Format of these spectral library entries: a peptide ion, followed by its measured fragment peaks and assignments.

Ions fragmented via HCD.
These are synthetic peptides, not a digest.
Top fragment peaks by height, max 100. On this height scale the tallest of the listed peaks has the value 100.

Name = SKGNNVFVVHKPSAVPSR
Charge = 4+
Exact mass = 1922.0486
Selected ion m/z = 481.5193
MZ;height;Annotation
713.394;100;y7
359.203;45;y3
129.102;42;
120.081;38;imm. F
501.241;30;b5
266.161;26;internal-HK
600.310;22;b6
110.071;21;imm. H
662.380;19;y12++
841.489;19;y8
237.134;17;internal-VH
484.213;16;b5-NH3
489.778;16;y9++
286.661;14;
588.845;14;y11++
539.313;13;y10++
336.203;11;internal-VVH
175.119;9;y1
747.378;8;b7
611.369;7;
180.105;7;y3++
219.149;7;internal-VF-CO
421.248;7;y8++
583.284;7;b6-NH3
278.148;7;
342.175;6;y3-NH3
483.277;6;
248.150;6;
978.548;6;y9
467.190;6;
616.340;6;y6
365.230;5;internal-VHK
216.134;5;b2
247.145;5;internal-VF
602.806;5;
147.112;5;
220.106;5;
620.348;5;
269.634;4;
464.300;4;internal-VVHK
136.075;4;
512.957;4;y14+++
262.151;4;y2
719.420;4;
385.181;4;internal-GNNV
466.201;4;
455.282;4;
846.449;4;b8
357.202;4;y7++
387.195;4;b4
166.061;4;
529.308;3;y5
199.181;3;
695.389;3;y7-H2O
572.314;3;a6
173.128;3;
735.338;3;
730.352;3;b7-NH3
251.125;3;b5++
458.273;3;y4
341.193;3;y3-H2O
565.268;3;
209.139;3;internal-VH-CO
300.660;3;b6++
582.303;3;b6-H2O
140.070;3;
671.342;3;
733.900;3;b14++ M+1
673.339;3;
439.194;2;
346.215;2;internal-VFV
286.114;2;internal-GNN
566.258;2;
130.086;2;
965.554;2;
244.165;2;
818.486;2;
733.394;2;b14++
456.219;2;
288.203;2;
283.632;2;
521.282;2;
261.123;2;
696.369;2;y7-NH3
661.369;2;
159.076;2;internal-SA
112.076;2;
185.092;2;internal-PS
449.178;2;
374.192;2;b7++
544.298;2;
555.288;2;
323.134;2;
633.349;2;
228.613;2;
256.130;2;b3-NH3
653.371;2;y12-H2O++
584.308;2;
171.148;2;
652.339;2;
Assignment confidence: high, 98%